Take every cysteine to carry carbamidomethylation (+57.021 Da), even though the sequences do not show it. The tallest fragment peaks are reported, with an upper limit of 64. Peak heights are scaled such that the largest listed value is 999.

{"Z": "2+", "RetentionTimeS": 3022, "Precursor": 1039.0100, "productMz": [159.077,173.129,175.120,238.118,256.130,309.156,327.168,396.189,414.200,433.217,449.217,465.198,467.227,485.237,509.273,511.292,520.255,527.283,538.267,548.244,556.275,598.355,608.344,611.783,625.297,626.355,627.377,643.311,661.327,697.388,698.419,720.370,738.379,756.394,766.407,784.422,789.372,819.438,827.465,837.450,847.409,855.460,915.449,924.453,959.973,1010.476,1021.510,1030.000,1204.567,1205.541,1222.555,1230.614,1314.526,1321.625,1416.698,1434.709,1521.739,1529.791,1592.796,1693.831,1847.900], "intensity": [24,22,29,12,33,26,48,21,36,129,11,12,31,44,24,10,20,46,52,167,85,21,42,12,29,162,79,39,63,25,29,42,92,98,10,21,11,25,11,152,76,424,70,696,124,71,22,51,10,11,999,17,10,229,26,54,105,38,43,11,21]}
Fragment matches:
175.120 y1 +R
433.217 y4 +GSN
548.244 y5 +D
661.327 y6 +I
847.409 y7 +W
1010.476 y8 +Y
1222.555 y10 +PD
611.783 y10^2
1321.625 y11 +V
1434.709 y12 +L
1521.739 y13 +S
1693.831 y15 +TA
1847.900 y17 +PG
924.453 y17^2
959.973 y18^2 +A
159.077 b2 +SA
327.168 b4 +AP
485.237 b6 +GT
556.275 b7 +A
643.311 b8 +S
756.394 b9 +L
855.460 b10 +V
1230.614 b13 +PDY
1416.698 b14 +W
915.449 y17-H2O^2
309.156 b4-H2O
467.227 b6-H2O
538.267 b7-H2O
625.297 b8-H2O
738.379 b9-H2O
837.450 b10-H2O
827.465 a10
1030.000 p-H2O^2
238.118 int. PGT-H2O
256.130 int. PGT
414.200 int. PGTAS
527.283 int. PGTASL
Interpretation: SAAPGTASLVPDYWIDGSNR [very high, 99%]
Formula: C91H137N25O31
Taxon: Homo sapiens
Neutral mass: 2076.005 Da

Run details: The sample was prepared from Homo sapiens. Method used for fragmentation: HCD.